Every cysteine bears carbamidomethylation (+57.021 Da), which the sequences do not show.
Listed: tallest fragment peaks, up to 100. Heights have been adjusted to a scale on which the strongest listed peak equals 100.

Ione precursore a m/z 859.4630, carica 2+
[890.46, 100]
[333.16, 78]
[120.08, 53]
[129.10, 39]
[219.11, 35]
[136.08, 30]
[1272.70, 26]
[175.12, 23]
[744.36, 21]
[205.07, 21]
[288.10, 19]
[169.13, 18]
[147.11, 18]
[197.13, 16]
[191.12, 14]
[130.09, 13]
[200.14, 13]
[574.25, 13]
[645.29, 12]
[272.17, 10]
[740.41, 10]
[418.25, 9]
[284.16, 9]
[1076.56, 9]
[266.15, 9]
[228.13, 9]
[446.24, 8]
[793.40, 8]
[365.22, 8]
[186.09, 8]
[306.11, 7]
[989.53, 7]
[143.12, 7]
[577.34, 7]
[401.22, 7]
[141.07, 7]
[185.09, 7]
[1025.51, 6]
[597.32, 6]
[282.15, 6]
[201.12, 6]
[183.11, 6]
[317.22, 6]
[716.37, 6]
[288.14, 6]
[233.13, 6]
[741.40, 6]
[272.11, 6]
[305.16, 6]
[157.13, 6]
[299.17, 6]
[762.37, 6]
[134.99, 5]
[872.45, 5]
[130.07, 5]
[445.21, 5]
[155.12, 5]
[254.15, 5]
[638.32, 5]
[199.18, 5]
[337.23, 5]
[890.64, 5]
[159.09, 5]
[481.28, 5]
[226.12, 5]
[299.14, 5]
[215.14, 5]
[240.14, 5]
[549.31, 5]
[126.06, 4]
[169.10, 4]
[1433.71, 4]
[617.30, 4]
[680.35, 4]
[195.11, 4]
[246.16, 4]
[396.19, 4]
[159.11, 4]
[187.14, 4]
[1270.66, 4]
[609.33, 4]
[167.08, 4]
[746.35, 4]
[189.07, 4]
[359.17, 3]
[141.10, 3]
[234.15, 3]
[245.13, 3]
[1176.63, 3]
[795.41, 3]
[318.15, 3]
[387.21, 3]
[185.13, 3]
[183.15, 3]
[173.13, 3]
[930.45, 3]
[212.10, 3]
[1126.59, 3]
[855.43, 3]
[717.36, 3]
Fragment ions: [(147.11, "y1"), (317.22, "y3"), (609.33, "y5"), (793.40, "y7"), (890.46, "y8"), (989.53, "y9"), (1076.56, "y10"), (1272.70, "y12"), (219.11, "b2"), (333.16, "b3"), (446.24, "b4"), (129.10, "y1-H2O"), (130.09, "y1-NH3"), (872.45, "y8-H2O"), (741.40, "y14-H2O^2"), (191.12, "a2"), (305.16, "a3"), (418.25, "a4"), (167.08, "int(PS-H2O)"), (169.13, "int(PV-CO)"), (185.09, "int(PS)"), (186.09, "int(AN)"), (195.11, "int(PP)"), (197.13, "int(PV)"), (200.14, "int(NL-CO)"), (228.13, "int(NL)"), (266.15, "int(PVS-H2O)"), (282.15, "int(PPS)"), (284.16, "int(PVS)"), (299.17, "int(ANL)"), (445.21, "int(PPSY)"), (574.25, "int(PPSYE)"), (577.34, "int(PVSVPP)"), (645.29, "int(PPSYEA)"), (120.08, "immonium F"), (136.08, "immonium Y")]
Leading candidate: FANLPVSVPPSYEAVK
Posterior probability: 99%
Other possibilities: none found
PTMs: none | Chemical formula: C81H124N18O23 | Calculated mass: 1716.9087 Da | Matched intensity: 62% | Bonds covered: 10 of 15 | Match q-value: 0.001 | Protein match: Threonine synthase (KsCSTR_15440, Q1Q1K9) | Location: 418-433 | Taxon: Kuenenia stuttgartiensis | Order taken from the database: F1-A2, P5-V6, P10-S11, Y12-E13, A14-V15

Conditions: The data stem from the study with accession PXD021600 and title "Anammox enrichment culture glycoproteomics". Species in the dataset: Candidatus Kuenenia stuttgartensis and Candidatus Brocadia sapporoensis. The sample: material: enrichment culture biomass. The proteins underwent trypsin digestion. The instrument in this experiment was Q Exactive; ions were fragmented by HCD.